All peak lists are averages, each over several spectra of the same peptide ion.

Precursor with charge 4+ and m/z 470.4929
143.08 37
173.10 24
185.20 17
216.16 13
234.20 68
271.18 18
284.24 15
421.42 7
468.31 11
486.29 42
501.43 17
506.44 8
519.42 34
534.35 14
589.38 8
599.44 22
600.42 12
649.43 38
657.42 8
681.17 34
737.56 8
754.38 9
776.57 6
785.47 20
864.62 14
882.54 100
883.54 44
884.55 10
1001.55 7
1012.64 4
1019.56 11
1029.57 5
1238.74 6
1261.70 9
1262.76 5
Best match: FTAAQVLEHPWLHDSK
Match confidence: 0.99
Modified residues: none; Formula: C87H127N23O24; Calculated mass: 1877.9424 Da; Intensity explained: 62%; Order taken from the database: F1-Q5, L7-E8, H13-D14, S15-K16
Annotated peaks: 234.20 [y2], 486.29 [y4], 599.44 [y5], 785.47 [y6], 882.54 [y7], 1019.56 [y8], 1261.70 [y10], 421.42 [y10^3+], 681.17 [y11^2+], 519.42 [b5], 216.16 [y2-H2O], 468.31 [y4-H2O], 1001.55 [y8-H2O], 501.43 [y8-H2O^2+ or b5-H2O], 883.54 [y7 M+1]

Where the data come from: This one is from Zea mays. How were the ions fragmented? By HCD. Fragment masses are of low resolution, good to about 0.5 m/z.